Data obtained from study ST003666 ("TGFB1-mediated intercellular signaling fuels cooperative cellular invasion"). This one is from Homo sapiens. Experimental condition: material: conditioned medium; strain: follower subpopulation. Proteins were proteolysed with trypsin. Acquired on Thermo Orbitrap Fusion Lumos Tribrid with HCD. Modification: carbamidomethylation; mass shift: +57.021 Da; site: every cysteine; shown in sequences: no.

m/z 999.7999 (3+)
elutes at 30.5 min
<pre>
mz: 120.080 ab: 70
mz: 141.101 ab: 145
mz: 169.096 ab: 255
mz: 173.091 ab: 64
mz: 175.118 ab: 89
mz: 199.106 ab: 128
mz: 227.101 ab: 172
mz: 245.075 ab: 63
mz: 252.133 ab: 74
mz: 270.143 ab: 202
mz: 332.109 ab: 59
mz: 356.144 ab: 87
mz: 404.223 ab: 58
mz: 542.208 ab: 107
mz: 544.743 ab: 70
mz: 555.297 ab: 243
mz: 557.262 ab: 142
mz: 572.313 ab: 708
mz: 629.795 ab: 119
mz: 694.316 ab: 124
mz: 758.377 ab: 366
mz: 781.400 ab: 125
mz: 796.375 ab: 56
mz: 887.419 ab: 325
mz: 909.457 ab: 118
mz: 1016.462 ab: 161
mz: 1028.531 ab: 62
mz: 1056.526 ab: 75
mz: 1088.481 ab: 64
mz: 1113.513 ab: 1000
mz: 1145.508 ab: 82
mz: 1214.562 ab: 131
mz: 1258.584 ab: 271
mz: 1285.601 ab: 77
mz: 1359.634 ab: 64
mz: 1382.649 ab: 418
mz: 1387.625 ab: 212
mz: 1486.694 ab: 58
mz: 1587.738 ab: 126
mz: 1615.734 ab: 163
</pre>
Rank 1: IGPMRPEQFSDEVEPATPEEGEPATQR
Confidence in the match: high, 99%
Competing matches: none
Precursor error: -1.4 ppm; Measured neutral mass: 2996.378 Da; Cleavage: one end was not made by the enzyme; Residues the ladder does not order: I1-E7, S10-D11, G21-E22, P23-A24, T25-Q26
Fragment assignments: 1113.513 -> y(10), 572.313 -> y(5), 1382.649 -> y(13), 758.377 -> y(7), 887.419 -> y(8), 1258.584 -> b(11), 169.096 -> int. PA, 1387.625 -> b(12), 270.143 -> int. PAT, 227.101 -> int. PE, 1615.734 -> b(14), 1016.462 -> y(9), 141.101 -> int. PA-CO, 557.262 -> y(10)++, 1214.562 -> y(11), 199.106 -> int. TP, 1587.738 -> a(14), 781.400 -> b(7), 694.316 -> b(12)++, 629.795 -> b(11)++, 909.457 -> b(8), 542.208 -> int. PEEGE, 175.118 -> y(1), 356.144 -> int. PEE, 1285.601 -> y(12), 1056.526 -> b(9), 252.133 -> int. PAT-H2O, 120.080 -> immonium F, 173.091 -> int. AT, 1359.634 -> a(12), 245.075 -> int. DE, 1028.531 -> a(9), 332.109 -> int. SDE, 404.223 -> y(3), 1486.694 -> b(13)